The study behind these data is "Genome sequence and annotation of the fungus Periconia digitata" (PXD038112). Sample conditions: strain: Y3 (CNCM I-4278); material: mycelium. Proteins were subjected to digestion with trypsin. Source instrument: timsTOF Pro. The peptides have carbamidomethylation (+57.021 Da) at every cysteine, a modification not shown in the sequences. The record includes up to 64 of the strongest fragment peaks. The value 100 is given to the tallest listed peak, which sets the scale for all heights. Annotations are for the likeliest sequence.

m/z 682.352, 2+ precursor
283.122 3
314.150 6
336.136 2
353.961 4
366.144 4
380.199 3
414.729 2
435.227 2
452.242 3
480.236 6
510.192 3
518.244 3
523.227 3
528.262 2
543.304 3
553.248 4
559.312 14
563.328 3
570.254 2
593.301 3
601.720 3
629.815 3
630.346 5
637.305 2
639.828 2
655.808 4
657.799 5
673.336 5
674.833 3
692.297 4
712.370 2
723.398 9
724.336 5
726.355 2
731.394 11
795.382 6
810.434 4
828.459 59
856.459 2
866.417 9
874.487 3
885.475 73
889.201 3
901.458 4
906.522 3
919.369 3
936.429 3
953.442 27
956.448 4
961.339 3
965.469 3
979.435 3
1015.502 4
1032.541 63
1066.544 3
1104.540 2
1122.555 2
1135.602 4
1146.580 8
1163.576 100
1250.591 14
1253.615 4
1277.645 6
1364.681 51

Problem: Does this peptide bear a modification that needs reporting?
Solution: Modifications to report: none.

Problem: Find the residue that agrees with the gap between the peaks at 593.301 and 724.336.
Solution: The difference is 131.035, which corresponds to methionine (M), residue mass 131.040.

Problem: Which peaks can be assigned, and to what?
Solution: 593.301 = y5, 724.336 = y6 +M, 795.382 = y7 +A, 866.417 = y8 +A, 953.442 = y9 +S, 1066.544 = y10 +L, 1163.576 = y11 +P, 936.429 = y9-17, 1146.580 = y11-17, 1015.502 = b10-17, 673.336 = prec-18(2+)

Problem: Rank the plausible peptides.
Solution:
- SLPLSAAMNFANK, 0.99

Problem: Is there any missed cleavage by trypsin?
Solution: The peptide contains none.

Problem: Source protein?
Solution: Coatomer subunit alpha (PDIGIT_LOCUS8396, A0A9W4XRX3), residues 1105 to 1117.

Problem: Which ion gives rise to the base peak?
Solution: m/z 1163.576: y11, the last 11 residues (PLSAAMNFANK), charge 1+.

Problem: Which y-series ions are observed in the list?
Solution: y5, y6, y7, y8, y9, y10 and y11.